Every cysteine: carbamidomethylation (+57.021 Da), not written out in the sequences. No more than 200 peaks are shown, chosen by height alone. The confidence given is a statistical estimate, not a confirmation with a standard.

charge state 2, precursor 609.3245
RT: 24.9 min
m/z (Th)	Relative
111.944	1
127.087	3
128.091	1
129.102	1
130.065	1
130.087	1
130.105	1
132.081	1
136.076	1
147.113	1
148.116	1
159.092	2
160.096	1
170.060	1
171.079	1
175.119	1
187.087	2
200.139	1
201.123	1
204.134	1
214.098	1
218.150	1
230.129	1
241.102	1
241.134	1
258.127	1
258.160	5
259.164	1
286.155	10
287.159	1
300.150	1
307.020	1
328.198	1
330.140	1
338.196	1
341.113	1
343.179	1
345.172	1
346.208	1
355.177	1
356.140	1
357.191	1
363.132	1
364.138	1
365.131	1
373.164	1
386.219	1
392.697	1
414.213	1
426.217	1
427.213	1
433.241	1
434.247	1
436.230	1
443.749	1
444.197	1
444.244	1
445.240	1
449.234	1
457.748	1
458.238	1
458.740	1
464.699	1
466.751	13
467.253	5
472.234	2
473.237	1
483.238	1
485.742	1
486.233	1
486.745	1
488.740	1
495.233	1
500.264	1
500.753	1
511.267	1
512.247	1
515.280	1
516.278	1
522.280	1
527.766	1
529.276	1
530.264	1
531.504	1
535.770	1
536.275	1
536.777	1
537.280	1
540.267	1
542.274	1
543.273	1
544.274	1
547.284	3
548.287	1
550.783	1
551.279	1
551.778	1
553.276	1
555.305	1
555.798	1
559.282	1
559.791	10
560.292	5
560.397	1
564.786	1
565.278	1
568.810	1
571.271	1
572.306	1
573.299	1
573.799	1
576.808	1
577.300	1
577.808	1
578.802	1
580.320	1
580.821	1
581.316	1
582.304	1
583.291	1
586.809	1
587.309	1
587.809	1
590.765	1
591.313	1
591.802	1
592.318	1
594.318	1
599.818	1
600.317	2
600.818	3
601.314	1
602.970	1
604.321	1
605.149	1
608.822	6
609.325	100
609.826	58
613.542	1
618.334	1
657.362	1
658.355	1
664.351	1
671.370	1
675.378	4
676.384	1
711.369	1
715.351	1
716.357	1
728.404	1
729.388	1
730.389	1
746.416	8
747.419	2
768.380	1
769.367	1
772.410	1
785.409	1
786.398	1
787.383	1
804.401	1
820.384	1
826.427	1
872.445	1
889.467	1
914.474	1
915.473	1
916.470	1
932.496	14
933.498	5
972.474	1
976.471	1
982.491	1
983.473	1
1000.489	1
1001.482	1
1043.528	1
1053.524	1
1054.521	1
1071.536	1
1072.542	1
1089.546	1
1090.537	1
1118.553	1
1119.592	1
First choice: VWWAKNSQAK (confident, 99%)
Mods: none
Monoisotopic mass: 1216.6353 Da
Precursor mass error: -0.7 ppm
Peak labels: y1 = 147.113 | y2 = 218.150 | y3 = 346.208 | y4 = 433.241 | y5 = 547.284 | y6 = 675.378 | y6++ = 338.196 | y7 = 746.416 | y8 = 932.496 | y8++ = 466.751 | y9++ = 559.791 | b2 = 286.155 | b3 = 472.234 | b4 = 543.273 | b5 = 671.370 | b6 = 785.409 | b7 = 872.445 | b8++ = 500.753 | b9 = 1071.536 | b9++ = 536.275 | y1-H2O = 129.102 | y1-NH3 = 130.087 | y2-H2O = 200.139 | y2-NH3 = 201.123 | y3-H2O = 328.198 | y5-H2O = 529.276 | y6-H2O = 657.362 | y6-NH3 = 658.355 | y7-H2O = 728.404 | y7-NH3 = 729.388 | y8-NH3 = 915.473 | y8-H2O++ = 457.748 | y8-NH3++ = 458.238 | y9-H2O++ = 550.783 | y9-NH3++ = 551.279 | b6-NH3 = 768.380 | b8-H2O = 982.491 | b8-NH3 = 983.473 | b9-H2O = 1053.524 | a2 = 258.160 | a3 = 444.244 | a4 = 515.280 | parent-H2O++ = 600.317 | parent++ = 609.325 | int. NSQ = 330.140 | int. WW-CO = 345.172 | int. WW = 373.164 | int. WAK = 386.219 | int. WAKN = 500.264 | imm(W) = 159.092 | y1-H2O 13C = 130.105 | y1 13C = 148.116 | imm(W) 13C = 160.096 | a2 13C = 259.164 | b2 13C = 287.159 | y4 13C = 434.247 | y8-NH3++ 13C = 458.740 | y8++ 13C = 467.253 | b3 13C = 473.237 | b9++ 13C = 536.777 | b4 13C = 544.274 | y5 13C = 548.287 | y9-NH3++ 13C = 551.778 | y9++ 13C = 560.292 | parent++ 13C = 609.826 | y6 13C = 676.384 | y7-NH3 13C = 730.389 | y7 13C = 747.419 | y8-NH3 13C = 916.470 | y8 13C = 933.498 | b9 13C = 1072.542

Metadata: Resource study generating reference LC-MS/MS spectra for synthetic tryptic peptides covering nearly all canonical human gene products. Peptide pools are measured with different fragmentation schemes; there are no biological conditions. Sample details: run type: standard. The spectra were recorded with HCD fragmentation. Origin: chemical peptide synthesis.